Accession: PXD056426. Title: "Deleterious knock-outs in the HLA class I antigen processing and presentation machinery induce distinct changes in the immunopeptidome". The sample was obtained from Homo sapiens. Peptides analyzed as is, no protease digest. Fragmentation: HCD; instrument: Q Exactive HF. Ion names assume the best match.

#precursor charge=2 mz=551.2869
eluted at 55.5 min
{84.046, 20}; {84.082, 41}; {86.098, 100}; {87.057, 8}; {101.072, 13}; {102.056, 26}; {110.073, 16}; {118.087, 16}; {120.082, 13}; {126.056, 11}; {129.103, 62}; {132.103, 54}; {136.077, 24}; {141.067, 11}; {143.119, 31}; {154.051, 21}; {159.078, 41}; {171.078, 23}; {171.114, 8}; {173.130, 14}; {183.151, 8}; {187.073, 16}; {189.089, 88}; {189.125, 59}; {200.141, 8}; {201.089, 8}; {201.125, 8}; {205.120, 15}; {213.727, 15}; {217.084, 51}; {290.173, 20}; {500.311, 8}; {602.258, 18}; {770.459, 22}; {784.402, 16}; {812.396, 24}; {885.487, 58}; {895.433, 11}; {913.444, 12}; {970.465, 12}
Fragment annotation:
  132.103 y1 +L
  189.125 y2 +G
  290.173 y3 +T
  500.311 y5 +PL
  770.459 y7 +NR
  885.487 y8 +D
  217.084 b2 +SE
  602.258 b5 +DNR
  812.396 b7 +PL
  913.444 b8 +T
  970.465 b9 +G
  171.114 y2-H2O
  895.433 b8-H2O
  189.089 a2
  784.402 a7
  141.067 TG-H2O internal
  159.078 TG internal
  84.046 immonium E-H2O
  86.098 immonium L/I
  87.057 immonium N
  102.056 immonium E
Candidates, best first:
* SEDNRPLTGL [99%]
PTMs: none; Formula: C45H76N14O18; Precursor error: +11.8 ppm; Backbone bonds with an ion: 6 of 9; Protein: Protein enabled homolog (ENAH, Q8N8S7); Position in protein: 383-392; Residues the ladder does not order: S1-E2, N4-R5, P6-L7